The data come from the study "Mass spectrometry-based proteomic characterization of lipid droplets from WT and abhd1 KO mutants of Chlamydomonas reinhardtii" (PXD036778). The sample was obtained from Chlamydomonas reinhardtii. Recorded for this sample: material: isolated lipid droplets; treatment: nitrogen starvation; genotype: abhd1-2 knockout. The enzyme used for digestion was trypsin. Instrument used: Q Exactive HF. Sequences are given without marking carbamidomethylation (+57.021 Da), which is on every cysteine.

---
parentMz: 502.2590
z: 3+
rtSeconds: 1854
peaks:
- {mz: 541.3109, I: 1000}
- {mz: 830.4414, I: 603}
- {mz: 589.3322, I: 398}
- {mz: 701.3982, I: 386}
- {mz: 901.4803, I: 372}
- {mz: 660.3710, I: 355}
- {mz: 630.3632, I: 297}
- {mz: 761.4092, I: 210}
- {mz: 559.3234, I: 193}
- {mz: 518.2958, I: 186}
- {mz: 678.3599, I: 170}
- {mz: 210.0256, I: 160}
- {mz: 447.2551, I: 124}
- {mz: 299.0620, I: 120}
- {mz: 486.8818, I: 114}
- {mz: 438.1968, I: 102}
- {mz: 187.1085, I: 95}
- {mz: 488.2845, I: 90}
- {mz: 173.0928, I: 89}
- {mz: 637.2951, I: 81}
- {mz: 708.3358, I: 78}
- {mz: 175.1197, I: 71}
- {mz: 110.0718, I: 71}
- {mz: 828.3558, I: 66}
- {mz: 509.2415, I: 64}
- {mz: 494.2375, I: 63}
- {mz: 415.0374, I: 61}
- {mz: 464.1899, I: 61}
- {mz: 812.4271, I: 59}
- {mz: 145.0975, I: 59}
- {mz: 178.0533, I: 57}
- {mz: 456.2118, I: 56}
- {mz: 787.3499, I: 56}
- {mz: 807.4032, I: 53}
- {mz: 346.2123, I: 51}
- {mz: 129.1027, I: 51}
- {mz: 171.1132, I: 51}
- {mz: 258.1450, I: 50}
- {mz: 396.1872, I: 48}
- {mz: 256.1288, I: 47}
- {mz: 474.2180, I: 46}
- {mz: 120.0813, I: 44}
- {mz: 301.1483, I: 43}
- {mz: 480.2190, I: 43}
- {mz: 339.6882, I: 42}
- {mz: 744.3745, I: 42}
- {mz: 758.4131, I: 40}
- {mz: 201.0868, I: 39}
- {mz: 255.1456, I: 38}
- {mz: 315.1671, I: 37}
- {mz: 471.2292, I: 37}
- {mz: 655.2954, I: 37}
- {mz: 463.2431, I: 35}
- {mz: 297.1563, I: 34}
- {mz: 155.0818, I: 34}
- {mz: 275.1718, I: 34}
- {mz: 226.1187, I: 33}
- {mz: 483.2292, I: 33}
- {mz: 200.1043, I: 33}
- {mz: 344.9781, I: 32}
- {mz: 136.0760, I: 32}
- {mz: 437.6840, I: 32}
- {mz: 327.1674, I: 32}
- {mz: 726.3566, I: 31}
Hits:
- ATTAEAQATAAATAQK: 99%
Modified residues: none | Molecular formula: C61H105N19O25 | Bond coverage: 9 of 15 | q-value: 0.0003 | Protein: Uncharacterized protein (CHLRE_17g707900v5, A8IR98) | Protein's organism: Chlamydomonas reinhardtii
Assignments: 129.1027 y1-H2O; 145.0975 a2; 155.0818 b2-H2O; 173.0928 b2; 256.1288 b3-H2O; 258.1450 y2-NH3; 275.1718 y2; 315.1671 internal-ATAA; 327.1674 b4-H2O; 346.2123 y3; 447.2551 y4; 456.2118 b5-H2O; 474.2180 b5; 518.2958 y5; 589.3322 y6; 660.3710 y7; 761.4092 y8
Probably co-isolated: VAEAAAAIER [z=2] - 171.1132 b2; 175.1197 y1; 488.2845 y4; 559.3234 y5; 630.3632 y6; 701.3982 y7; 830.4414 y8; 901.4803 y9